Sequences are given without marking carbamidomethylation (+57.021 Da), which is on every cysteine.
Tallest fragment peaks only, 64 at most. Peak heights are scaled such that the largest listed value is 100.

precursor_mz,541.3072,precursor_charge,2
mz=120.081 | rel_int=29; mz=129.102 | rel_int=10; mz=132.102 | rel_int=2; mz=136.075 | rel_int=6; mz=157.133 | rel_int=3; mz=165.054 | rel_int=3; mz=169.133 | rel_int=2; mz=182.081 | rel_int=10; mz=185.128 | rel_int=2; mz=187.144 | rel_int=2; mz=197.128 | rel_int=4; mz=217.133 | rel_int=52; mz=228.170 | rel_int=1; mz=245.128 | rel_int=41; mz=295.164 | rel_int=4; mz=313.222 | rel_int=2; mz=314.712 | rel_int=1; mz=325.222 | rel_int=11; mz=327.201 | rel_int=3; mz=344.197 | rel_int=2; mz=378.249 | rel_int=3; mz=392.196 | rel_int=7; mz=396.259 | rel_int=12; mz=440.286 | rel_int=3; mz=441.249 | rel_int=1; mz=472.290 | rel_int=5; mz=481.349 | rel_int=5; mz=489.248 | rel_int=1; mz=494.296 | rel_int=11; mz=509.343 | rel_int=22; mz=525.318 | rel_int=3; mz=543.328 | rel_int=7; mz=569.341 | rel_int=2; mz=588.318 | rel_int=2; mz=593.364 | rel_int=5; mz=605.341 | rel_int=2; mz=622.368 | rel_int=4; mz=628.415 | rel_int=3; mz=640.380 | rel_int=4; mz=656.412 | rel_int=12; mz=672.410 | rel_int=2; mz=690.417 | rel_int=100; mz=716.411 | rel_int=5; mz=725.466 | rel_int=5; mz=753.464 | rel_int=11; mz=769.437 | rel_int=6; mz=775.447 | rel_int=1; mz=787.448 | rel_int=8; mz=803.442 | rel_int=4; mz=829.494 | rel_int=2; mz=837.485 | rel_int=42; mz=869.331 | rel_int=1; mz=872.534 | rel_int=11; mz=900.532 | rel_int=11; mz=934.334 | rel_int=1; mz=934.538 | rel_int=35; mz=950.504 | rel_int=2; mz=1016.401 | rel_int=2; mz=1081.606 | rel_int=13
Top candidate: FPFPVKALY (99%)
Modified residues: none | Calculated mass: 1080.6008 Da | Explained intensity: 84% | Cleavages seen: 8 of 8 | Source protein: Fanconi anemia group D2 protein (FANCD2, Q9BXW9) | Measured neutral mass: 1080.600 Da | Stretches of unproven order: none
Fragment assignments: 182.081 -> y(1), 295.164 -> y(2), 494.296 -> y(4), 593.364 -> y(5), 690.417 -> y(6), 837.485 -> y(7), 934.538 -> y(8), 245.128 -> b(2), 392.196 -> b(3), 489.248 -> b(4), 588.318 -> b(5), 716.411 -> b(6), 787.448 -> b(7), 900.532 -> b(8), 769.437 -> b(7)-18, 217.133 -> a(2), 872.534 -> a(8), 1081.606 -> precursor, 157.133 -> int(AL-28), 169.133 -> int(PV-28), 185.128 -> int(AL), 197.128 -> int(PV), 228.170 -> int(VK), 313.222 -> int(KAL), 325.222 -> int(PVK), 344.197 -> int(FPV), 396.259 -> int(PVKA), 441.249 -> int(PFPV), 472.290 -> int(FPVK), 509.343 -> int(PVKAL), 569.341 -> int(PFPVK), 640.380 -> int(PFPVKA), 120.081 -> F immonium, 136.075 -> Y immonium

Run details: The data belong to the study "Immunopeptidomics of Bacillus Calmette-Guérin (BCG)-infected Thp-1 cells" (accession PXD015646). These peptides were analyzed without prior protease digestion. The instrument in this experiment was Orbitrap Fusion Lumos.